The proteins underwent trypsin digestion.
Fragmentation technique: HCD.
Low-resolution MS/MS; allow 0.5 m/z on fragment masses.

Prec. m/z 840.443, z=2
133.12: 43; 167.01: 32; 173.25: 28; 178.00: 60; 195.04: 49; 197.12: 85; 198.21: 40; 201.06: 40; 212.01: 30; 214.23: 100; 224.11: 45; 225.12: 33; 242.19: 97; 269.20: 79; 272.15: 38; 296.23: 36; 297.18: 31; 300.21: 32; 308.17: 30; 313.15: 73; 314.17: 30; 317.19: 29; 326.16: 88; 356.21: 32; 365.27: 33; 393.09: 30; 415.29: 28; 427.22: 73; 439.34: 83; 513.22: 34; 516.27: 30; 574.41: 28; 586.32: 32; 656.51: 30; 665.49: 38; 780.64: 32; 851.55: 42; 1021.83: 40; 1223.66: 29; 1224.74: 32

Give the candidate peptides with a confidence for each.
QLAC(+57.02)GEGLADLIIGHL [99%]

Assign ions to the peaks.
269.20: y2
326.16: y3
439.34: y4
665.49: y6
780.64: y7
851.55: y8
1021.83: y10
242.19: b2
313.15: b3
308.17: y3-H2O
224.11: b2-H2O
296.23: b3-NH3
513.22: b5-NH3
1223.66: b12-H2O
214.23: a2

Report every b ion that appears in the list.
b2 and b3.